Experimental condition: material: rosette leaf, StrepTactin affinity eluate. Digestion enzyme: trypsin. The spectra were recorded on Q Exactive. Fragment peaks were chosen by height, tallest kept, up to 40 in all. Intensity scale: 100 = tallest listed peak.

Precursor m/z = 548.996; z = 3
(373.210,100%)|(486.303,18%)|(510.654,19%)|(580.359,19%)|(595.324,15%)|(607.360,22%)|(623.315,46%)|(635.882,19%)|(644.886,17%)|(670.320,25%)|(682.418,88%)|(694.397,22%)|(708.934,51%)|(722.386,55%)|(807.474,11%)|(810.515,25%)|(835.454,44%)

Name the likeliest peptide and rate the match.
DLKEHVIKPVIPEK
Reliability: 99%

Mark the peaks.
373.21 -> y3 | 510.65 -> y13^3 | 580.36 -> y10^2 | 595.32 -> a5 | 623.32 -> b5 | 635.88 -> y11-18^2 | 644.89 -> y11^2 | 682.42 -> y6 | 708.93 -> y12^2 | 722.39 -> b6 | 807.47 -> a7 | 810.52 -> y7 | 835.45 -> b7